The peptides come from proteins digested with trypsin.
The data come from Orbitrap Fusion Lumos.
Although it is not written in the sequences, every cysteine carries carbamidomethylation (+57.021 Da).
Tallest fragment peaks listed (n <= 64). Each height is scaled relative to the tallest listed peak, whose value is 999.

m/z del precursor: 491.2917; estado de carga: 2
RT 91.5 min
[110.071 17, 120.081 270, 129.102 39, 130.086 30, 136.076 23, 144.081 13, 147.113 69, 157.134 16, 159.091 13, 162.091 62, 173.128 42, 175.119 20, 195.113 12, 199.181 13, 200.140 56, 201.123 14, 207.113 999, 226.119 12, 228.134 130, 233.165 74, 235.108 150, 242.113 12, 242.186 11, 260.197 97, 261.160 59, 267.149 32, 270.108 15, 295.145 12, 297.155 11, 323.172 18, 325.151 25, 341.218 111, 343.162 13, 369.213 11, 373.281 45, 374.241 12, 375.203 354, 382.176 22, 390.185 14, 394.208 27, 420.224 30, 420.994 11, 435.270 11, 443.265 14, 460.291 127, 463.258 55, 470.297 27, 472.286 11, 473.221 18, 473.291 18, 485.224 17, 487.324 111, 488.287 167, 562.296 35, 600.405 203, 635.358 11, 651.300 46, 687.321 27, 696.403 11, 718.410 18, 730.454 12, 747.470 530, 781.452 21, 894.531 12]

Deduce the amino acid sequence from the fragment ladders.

For precursor m/z 491.2917 and charge 2+: neutral mass 980.569 Da.

y fragments, read from the C-terminus, starting with one water and one proton (19.018):
y1 147.113: +128.095 = K
y2 260.197: +113.084 = L/I
y3 373.281: +113.084 = L/I
y4 487.324: +114.043 = N
y5 600.405: +113.081 = L/I
y6 747.470: +147.065 = F
From the final y ion to the full peptide (MH+): 234.11 = maybe A + Y, or F + S, or H + P; order not shown

b ladder, starting at 1.007 for a proton, read from the N-terminus:
b2 235.108: +234.101 = maybe A + Y, or F + S, or H + P; order not shown
b3 382.176: +147.068 = F

These steps get as far as [234.101 Da]FLNLLK, leaving the gaps open. L stands for leucine or isoleucine, which have the same mass.

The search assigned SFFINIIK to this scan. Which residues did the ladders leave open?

The gap of 234.101 is SF, calculated 234.100.
Whole peptide: calculated 980.570 Da, measured 980.569.

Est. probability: 0.99
Fragment matches: 120.08 [imm. F]; 129.10 [y1-H2O]; 130.09 [y1-NH3]; 147.11 [y1]; 200.14 [IN-CO internal]; 207.11 [a2]; 228.13 [IN internal]; 233.17 [FI-CO internal]; 235.11 [b2]; 242.19 [y2-H2O]; 260.20 [y2]; 261.16 [FI internal]; 267.15 [FF-CO internal]; 295.15 [FF internal]; 341.22 [INI internal]; 373.28 [y3]; 374.24 [y6++]; 375.20 [FIN internal]; 382.18 [b3]; 470.30 [y4-NH3]; 487.32 [y4]; 488.29 [FINI internal]; 600.41 [y5]; 730.45 [y6-NH3]; 747.47 [y6]